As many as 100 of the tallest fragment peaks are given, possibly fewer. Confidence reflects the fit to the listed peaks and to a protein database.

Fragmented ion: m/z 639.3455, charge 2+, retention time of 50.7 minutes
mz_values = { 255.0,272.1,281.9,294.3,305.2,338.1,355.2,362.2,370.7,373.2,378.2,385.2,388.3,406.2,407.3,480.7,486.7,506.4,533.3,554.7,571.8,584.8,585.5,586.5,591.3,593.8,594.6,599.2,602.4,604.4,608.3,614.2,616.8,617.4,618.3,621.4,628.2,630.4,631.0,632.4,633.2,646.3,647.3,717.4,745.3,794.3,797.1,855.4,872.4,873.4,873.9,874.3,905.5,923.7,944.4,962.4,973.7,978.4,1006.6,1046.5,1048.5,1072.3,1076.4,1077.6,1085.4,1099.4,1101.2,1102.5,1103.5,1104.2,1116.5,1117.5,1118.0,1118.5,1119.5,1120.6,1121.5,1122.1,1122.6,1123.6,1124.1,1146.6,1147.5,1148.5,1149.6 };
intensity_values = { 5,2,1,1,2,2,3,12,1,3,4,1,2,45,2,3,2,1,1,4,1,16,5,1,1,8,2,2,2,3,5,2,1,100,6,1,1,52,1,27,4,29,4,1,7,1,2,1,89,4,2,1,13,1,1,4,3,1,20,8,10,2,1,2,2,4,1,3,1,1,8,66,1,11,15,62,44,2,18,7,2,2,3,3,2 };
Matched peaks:
  373.2 y3
  646.3 y5
  872.4 y7
  406.2 b1
  632.4 b3
  745.3 b4
  905.5 b5
  1006.6 b6
  355.2 y3-H2O
  378.2 a1
  604.4 a3
  630.4 p-H2O^2
  407.3 b1 isotope
  647.3 y5 isotope
  873.4 y7 isotope
Interpretation: [TMTpro]-TPEIC[Carbamidomethyl]TPR
Estimated confidence: 0.99
PTMs: a TMTpro tag on the N-terminus and carbamidomethylation on C5
Chemical formula: C48[13C]7H93N13[15N]2O17S
Monoisotopic mass: 1276.6770 Da
Intensity explained: 38%
Cleavages seen: 5 of 7
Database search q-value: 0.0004
Measured neutral mass: 1276.676 Da
Order not shown by the fragments: P2-E3, P7-R8

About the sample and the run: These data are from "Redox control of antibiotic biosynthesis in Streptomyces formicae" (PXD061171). Material from Streptomyces formicae was analysed. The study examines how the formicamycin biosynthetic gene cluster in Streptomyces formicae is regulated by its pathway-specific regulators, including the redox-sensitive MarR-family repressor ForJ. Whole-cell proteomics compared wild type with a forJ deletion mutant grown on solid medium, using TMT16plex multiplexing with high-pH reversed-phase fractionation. The peptides result from digestion with trypsin. Fragment spectra were generated by CID and measured on Orbitrap Eclipse. Fragment masses are of low resolution, good to about 0.5 m/z.